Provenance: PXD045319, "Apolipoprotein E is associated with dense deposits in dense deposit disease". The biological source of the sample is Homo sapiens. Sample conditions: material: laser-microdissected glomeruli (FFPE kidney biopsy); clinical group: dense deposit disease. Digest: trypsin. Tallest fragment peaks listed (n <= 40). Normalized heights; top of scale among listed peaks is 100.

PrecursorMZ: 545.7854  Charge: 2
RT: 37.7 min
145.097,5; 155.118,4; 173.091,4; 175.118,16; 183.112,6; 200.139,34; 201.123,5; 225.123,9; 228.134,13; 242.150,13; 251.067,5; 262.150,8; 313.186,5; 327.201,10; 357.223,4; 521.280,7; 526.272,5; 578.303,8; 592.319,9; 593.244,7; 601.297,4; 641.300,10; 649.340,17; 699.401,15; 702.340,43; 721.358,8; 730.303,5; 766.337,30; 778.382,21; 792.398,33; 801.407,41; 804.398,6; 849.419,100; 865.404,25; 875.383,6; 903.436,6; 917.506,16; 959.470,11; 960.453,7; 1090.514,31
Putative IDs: {"LQAE(cam)AFQAR": "55%"}
Annotated peaks:
175.118,y(1) +R
521.280,y(4) +FQA
592.319,y(5) +A
778.382,y(6) +E(cam)
849.419,y(7) +A
242.150,b(2) +LQ
313.186,b(3) +A
959.470,y(8)-H2O
960.453,y(8)-NH3
225.123,b(2)-NH3